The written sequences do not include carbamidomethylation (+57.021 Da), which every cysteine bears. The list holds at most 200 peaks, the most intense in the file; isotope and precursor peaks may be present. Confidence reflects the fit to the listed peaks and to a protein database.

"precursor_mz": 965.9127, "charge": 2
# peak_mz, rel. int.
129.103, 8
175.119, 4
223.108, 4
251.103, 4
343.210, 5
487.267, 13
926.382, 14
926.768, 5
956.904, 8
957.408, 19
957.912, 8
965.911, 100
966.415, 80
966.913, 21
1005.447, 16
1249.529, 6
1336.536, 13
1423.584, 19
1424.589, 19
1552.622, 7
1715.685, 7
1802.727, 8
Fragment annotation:
175.12 y1
343.21 y3
487.27 y5
1005.45 y10
1249.53 y12
1336.54 y13
1423.58 y14
1552.62 y15
1715.69 y16
1802.73 y17
926.38 b8
956.90 prec-H2O(2+)
957.41 prec-NH3(2+)
965.91 prec(2+)
223.11 internal SY-CO
251.10 internal SY
957.91 prec-NH3(2+) iso1
966.42 prec(2+) iso1
966.91 prec(2+) iso2
1424.59 y14 iso1
Top hit: KSYESSEDCSEAAGSPAR
Estimated confidence: 99%
Alternatives: none close
Modifications: only the fixed ones; Calculated mass: 1929.8010 Da; Error: +5.1 ppm; Explained intensity: 97%; Bonds covered: 10 of 17; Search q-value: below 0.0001; Neutral mass: 1929.811 Da

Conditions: The sample originates from Homo sapiens. Sample conditions: strain: HEK293T; material: nuclear extract; genotype: overexpression of HA-tagged ALKBH5; treatment: anti-HA affinity purification (bait HA-ALKBH5); medium: DMEM with 10% fetal bovine serum; extract: anti-HA immunoprecipitate, in-gel. enzyme=trypsin. The peptide ions were fragmented by HCD; the mass spectrometer was Q Exactive.